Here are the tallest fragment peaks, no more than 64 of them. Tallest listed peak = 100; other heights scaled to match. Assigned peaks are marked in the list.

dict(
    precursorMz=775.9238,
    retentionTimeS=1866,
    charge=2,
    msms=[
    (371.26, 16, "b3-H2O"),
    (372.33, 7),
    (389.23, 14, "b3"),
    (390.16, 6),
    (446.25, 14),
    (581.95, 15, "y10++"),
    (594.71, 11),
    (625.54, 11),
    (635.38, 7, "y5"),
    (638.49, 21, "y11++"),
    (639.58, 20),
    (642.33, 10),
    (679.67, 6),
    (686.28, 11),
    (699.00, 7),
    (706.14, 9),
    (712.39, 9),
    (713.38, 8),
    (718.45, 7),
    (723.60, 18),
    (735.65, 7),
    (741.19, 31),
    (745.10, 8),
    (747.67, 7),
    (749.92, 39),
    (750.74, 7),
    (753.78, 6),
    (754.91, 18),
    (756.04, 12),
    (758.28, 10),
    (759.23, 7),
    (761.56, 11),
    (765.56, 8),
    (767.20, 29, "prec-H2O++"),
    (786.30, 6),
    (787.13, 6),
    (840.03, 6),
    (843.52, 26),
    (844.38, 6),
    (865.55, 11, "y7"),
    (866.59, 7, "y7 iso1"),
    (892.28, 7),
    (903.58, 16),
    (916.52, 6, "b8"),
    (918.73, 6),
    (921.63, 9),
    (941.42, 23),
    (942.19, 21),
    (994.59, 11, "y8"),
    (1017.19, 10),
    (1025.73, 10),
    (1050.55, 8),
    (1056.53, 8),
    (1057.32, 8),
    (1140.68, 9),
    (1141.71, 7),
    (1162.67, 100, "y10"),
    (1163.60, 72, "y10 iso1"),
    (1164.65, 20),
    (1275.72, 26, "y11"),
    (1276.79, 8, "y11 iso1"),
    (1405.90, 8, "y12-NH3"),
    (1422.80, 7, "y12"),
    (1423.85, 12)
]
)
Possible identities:
* KFLPAEMVNFNIK (firm)
Molecular formula: C73H115N17O18S
Share of listed intensity explained: 39%
Backbone bonds with an ion: 6 of 12
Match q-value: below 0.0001
Precursor neutral mass: 1549.833 Da

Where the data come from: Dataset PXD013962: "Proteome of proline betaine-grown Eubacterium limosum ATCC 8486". Sampled organism(s): Eubacterium limosum. The peptides result from digestion with trypsin. Instrument used: Orbitrap Fusion. Fragment m/z values are accurate only to about 0.5.